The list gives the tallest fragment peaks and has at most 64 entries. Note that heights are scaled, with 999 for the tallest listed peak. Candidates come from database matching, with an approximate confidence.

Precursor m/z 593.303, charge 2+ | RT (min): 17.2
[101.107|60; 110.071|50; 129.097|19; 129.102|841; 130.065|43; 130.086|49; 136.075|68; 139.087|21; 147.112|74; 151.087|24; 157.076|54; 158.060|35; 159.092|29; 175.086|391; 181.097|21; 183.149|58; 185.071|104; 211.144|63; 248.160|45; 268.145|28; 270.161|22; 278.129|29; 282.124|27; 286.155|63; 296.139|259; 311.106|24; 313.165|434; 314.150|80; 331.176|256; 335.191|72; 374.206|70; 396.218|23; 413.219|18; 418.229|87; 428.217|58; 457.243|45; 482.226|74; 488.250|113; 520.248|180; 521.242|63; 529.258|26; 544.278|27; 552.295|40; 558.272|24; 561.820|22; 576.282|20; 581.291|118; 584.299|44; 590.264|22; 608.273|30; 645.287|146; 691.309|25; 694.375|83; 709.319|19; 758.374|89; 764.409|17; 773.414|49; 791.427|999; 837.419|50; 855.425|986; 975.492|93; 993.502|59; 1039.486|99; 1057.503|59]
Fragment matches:
  147.11 y1
  248.16 y2
  335.19 y3
  482.23 y4
  645.29 y5
  758.37 y6
  855.43 y7
  428.22 y7^2
  1057.50 y8
  529.26 y8^2
  331.18 b2
  1039.49 b8
  520.25 b8^2
  129.10 y1-18
  130.09 y1-17
  418.23 y4-64
  581.29 y5-64
  694.38 y6-64
  791.43 y7-64
  837.42 y7-18
  396.22 y7-64^2
  993.50 y8-64
  313.17 b2-18
  314.15 b2-17
  975.49 b8-64
  101.11 a1
  584.30 precursor-18^2
  183.15 PL-28 internal
  211.14 PL internal
  311.11 YM[Oxidation] internal
  374.21 PLY internal
  413.22 W[Oxidation]PL internal
  521.24 PLYM[Oxidation] internal
  576.28 W[Oxidation]PLY internal
  608.27 PLYM[Oxidation]S internal
  709.32 PLYM[Oxidation]ST internal
  136.08 immonium Y
  159.09 immonium W
Top candidate: KW[Oxidation]PLYM[Oxidation]STK (prob. 90%)
Modifications: oxidation on W2 and oxidation on M6
Calculated mass: 1184.5900 Da
Explained intensity: 78%
Bond coverage: 8 of 8
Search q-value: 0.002
Protein's organism: Homo sapiens
Observed mass: 1184.591 Da
Residues the ladder does not order: none

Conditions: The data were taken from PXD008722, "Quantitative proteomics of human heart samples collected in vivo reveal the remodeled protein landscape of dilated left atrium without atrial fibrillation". The sample under study is from Homo sapiens. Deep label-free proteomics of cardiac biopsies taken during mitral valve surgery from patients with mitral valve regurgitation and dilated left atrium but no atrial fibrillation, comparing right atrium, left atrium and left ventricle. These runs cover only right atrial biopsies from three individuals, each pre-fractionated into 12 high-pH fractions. Recorded for this sample: material: right atrium biopsy; clinical group: mitral valve regurgitation; fraction: 3. The proteins were cleaved with trypsin. The instrument in this experiment was Q Exactive; ions were fragmented by HCD.